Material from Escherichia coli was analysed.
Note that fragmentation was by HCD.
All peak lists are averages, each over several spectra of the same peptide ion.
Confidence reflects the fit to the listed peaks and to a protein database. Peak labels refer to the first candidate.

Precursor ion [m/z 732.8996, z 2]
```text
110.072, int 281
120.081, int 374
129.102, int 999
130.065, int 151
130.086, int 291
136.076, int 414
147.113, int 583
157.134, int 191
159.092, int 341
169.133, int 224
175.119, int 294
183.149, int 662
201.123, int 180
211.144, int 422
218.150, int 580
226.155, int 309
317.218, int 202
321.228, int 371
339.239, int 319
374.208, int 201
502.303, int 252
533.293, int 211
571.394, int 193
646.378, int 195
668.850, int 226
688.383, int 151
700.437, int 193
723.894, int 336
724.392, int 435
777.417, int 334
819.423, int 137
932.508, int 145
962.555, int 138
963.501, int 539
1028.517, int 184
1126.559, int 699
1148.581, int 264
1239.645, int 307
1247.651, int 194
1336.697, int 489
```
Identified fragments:
y1	147.11
y2	218.15
y3	317.22
y5	533.29
y6	646.38
y7	777.42
y8	963.50
y9	1126.56
y10	1239.65
y11	1336.70
y11^2	668.85
b2	226.16
b3	339.24
b4	502.30
b5	688.38
b6	819.42
b7	932.51
b9	1148.58
b10	1247.65
y1-H2O	129.10
y1-NH3	130.09
y2-NH3	201.12
b3-H2O	321.23
prec-H2O^2	723.89
prec-NH3^2	724.39
int PI-CO	183.15
int PI	211.14
int PIY	374.21
imm Y	136.08
imm W	159.09
Putative peptide: KPIYWMLSEVAK
Confidence: 99%
Competing matches: -
PTMs: none | Monoisotopic mass: 1463.7847 Da | From protein: Probable dimethyl sulfoxide reductase chain YnfF (ynfF, P77783) | Protein positions: 553-564 | Taxon: Escherichia coli